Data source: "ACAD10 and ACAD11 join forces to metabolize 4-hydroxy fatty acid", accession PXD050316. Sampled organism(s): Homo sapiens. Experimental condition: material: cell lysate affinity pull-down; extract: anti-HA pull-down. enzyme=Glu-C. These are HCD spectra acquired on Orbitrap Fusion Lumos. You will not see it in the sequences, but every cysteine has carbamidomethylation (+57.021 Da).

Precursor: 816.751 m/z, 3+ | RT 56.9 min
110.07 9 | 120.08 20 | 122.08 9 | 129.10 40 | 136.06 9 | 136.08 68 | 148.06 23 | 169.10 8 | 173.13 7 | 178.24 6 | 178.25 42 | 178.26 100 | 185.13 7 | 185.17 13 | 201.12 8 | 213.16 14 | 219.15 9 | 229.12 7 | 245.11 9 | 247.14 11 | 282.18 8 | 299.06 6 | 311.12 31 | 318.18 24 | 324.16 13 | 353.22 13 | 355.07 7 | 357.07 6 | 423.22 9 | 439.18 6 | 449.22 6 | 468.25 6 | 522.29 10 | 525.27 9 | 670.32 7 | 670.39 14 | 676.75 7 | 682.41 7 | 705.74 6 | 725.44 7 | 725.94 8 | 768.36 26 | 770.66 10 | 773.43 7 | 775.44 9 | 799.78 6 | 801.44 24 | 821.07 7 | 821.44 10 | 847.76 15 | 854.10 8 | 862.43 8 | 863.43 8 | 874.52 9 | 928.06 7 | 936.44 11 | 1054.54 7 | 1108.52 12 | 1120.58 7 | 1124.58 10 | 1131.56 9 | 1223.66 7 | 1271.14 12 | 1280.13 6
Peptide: FVAMPALAPPEVVM(+15.99)DPALAAQYE via the M+2 peak (90%)
PTMs: oxidation on M14
Formula: C112H172N24O33S2
Share of listed intensity explained: 36%
Bond coverage: 10 of 22
Protein's organism: Homo sapiens
Observed mass: 2447.231 Da (M+2 peak)
Assignments:
120.08 → F immonium
136.08 → Y immonium
148.06 → y1
219.15 → a2
247.14 → b2
282.18 → PAL internal
311.12 → y2
318.18 → b3
324.16 → PPE internal
353.22 → PALA internal
423.22 → PPEV internal
439.18 → y3
449.22 → b4
522.29 → PPEVV internal
801.44 → b8
862.43 → y8
863.43 → y8 isotope
1124.58 → b11
1223.66 → b12